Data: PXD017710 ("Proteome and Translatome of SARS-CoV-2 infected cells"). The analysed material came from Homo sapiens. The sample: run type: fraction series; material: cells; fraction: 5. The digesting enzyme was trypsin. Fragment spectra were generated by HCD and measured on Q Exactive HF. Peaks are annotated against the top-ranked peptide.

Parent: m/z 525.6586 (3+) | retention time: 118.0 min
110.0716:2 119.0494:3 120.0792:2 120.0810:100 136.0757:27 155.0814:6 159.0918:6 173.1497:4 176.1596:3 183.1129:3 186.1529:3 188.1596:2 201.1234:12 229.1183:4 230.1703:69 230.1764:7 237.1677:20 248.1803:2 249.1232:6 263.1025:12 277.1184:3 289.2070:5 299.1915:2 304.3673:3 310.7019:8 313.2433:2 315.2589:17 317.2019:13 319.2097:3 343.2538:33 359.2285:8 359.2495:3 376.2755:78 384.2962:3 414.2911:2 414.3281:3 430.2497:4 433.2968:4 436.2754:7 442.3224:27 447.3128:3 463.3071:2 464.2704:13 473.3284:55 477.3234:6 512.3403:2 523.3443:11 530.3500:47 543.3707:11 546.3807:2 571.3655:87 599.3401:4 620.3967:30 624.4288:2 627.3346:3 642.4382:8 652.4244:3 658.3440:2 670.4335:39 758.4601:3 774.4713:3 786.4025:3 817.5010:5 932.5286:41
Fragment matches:
* 120.0810 = Imm-F
* 155.0814 = internal-GP
* 201.1234 = internal-VE-CO
* 229.1183 = internal-VE
* 230.1703 = cleaved tag
* 237.1677 = y2++
* 263.1025 = internal-FD
* 315.2589 = a1
* 343.2538 = b1
* 359.2495 = y1-NH3
* 376.2755 = y1
* 414.3281 = a2
* 442.3224 = b2
* 473.3284 = y2
* 512.3403 = y3-H2O
* 530.3500 = y3
* 543.3707 = a3
* 571.3655 = b3
* 642.4382 = a4
* 652.4244 = b4-H2O
* 670.4335 = b4
* 758.4601 = y5
* 817.5010 = b5
* 932.5286 = b6
Match: [+229.1629]-IVEVFDIGPK[+229.1629], very high
Modified residues: a TMT 6/10/11-plex tag on the N-terminus and a TMT 6/10/11-plex tag on K10
Formula: C69[13C]8H125N13[15N]2O19
Monoisotopic mass: 1573.9485 Da
Error: +3.5 ppm
Matched intensity: 75%
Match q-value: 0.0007
Organism: Homo sapiens